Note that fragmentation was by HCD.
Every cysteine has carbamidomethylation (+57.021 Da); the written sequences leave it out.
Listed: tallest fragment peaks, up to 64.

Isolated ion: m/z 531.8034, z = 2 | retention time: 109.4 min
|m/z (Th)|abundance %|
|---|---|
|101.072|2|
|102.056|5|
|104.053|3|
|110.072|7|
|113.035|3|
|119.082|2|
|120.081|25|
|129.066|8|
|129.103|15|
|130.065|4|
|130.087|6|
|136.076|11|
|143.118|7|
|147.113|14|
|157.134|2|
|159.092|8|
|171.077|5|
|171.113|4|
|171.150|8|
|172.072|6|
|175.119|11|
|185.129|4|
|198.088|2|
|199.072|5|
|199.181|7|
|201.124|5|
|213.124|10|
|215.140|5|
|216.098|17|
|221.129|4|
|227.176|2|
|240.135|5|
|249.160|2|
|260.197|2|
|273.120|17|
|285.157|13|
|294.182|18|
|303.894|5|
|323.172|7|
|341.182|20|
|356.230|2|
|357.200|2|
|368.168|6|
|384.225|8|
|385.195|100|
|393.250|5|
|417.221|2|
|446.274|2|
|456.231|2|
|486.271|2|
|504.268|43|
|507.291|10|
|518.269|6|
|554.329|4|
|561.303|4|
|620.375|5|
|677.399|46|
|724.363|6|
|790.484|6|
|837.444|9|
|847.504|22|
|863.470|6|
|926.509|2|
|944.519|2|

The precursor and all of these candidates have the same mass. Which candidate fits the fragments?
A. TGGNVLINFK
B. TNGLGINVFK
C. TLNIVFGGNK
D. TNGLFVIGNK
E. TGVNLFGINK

The answer is B.

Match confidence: very strong, 99%
Marked peaks:
m/z 147.11: y1
m/z 294.18: y2
m/z 393.25: y3
m/z 507.29: y4
m/z 620.38: y5
m/z 677.40: y6
m/z 790.48: y7
m/z 847.50: y8
m/z 216.10: b2
m/z 273.12: b3
m/z 129.10: y1-H2O
m/z 130.09: y1-NH3
m/z 944.52: y9-NH3
m/z 198.09: b2-H2O
m/z 199.07: b2-NH3
m/z 285.16: int NGL
m/z 384.23: int GINV
m/z 120.08: imm(F)